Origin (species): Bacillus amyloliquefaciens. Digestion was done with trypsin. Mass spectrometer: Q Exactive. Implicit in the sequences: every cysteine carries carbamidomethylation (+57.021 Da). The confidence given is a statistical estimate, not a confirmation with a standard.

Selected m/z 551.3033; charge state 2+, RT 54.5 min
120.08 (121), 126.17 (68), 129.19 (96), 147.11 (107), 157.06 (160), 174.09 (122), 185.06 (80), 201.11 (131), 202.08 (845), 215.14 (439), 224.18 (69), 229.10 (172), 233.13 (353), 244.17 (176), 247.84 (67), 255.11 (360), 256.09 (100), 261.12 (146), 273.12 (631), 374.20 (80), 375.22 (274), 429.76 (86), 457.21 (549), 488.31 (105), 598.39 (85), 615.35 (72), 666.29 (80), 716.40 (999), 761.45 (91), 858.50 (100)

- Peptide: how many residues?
  10 residues long.

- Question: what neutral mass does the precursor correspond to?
  Taking the proton mass 1.00728 off the m/z and then multiplying by 2 gives 1100.592 Da.

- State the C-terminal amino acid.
  That is lysine (K).

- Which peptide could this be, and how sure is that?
  NSAIPMLDLK (99%)

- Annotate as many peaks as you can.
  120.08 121 ?
126.17 68 ?
129.19 96 ?
147.11 107 y(1)
157.06 160 ?
174.09 122 a(2)
185.06 80 b(2)-NH3
201.11 131 internal-PM-CO
202.08 845 b(2)
215.14 439 ?
224.18 69 ?
229.10 172 internal-PM
233.13 353 ?
244.17 176 ?
247.84 67 ?
255.11 360 b(3)-H2O
256.09 100 b(3)-NH3
261.12 146 ?
273.12 631 b(3)
374.20 80 ?
375.22 274 y(3)
429.76 86 ?
457.21 549 internal-PMLD
488.31 105 y(4)
598.39 85 ?
615.35 72 ?
666.29 80 ?
716.40 999 y(6)
761.45 91 ?
858.50 100 ?

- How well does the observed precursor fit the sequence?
  m/z (calc) = 551.3023; error = +1.9 ppm.

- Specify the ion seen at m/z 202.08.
  It is b(2) at m/z 202.08: the first 2 residues (NS), charge 1+.